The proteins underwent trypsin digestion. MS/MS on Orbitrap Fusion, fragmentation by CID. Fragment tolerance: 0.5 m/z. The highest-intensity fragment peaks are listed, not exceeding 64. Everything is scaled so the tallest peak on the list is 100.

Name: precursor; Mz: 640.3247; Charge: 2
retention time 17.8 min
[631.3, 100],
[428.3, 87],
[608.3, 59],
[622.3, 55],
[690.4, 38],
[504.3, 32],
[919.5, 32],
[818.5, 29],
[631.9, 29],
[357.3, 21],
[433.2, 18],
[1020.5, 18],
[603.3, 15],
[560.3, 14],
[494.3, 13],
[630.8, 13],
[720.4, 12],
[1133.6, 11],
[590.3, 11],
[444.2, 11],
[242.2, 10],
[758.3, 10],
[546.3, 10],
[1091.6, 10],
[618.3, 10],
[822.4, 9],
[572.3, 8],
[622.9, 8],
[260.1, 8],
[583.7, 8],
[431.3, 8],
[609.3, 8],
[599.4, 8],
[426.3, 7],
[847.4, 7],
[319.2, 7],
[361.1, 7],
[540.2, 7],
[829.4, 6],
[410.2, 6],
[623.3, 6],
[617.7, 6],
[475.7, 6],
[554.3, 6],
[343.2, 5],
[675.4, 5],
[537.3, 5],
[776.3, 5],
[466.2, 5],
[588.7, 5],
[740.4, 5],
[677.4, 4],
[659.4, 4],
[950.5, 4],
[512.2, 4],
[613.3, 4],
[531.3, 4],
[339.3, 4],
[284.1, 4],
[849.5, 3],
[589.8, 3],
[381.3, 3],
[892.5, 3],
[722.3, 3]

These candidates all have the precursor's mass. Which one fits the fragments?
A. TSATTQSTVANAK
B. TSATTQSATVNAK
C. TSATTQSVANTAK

C; TSATTQSVANTAK.

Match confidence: 0.99
Matched peaks:
m/z 242.2: b3-H2O
m/z 260.1: b3
m/z 319.2: y3
m/z 343.2: b4-H2O
m/z 361.1: b4
m/z 433.2: y4
m/z 444.2: b5-H2O
m/z 504.3: y5
m/z 546.3: y11^2+
m/z 572.3: b6-H2O
m/z 590.3: b6
m/z 603.3: y6
m/z 631.3: prec-H2O^2+
m/z 659.4: b7-H2O
m/z 677.4: b7
m/z 690.4: y7
m/z 758.3: b8-H2O
m/z 776.3: b8
m/z 818.5: y8
m/z 829.4: b9-H2O
m/z 847.4: b9
m/z 919.5: y9
m/z 1020.5: y10
m/z 1091.6: y11
m/z 1133.6: b12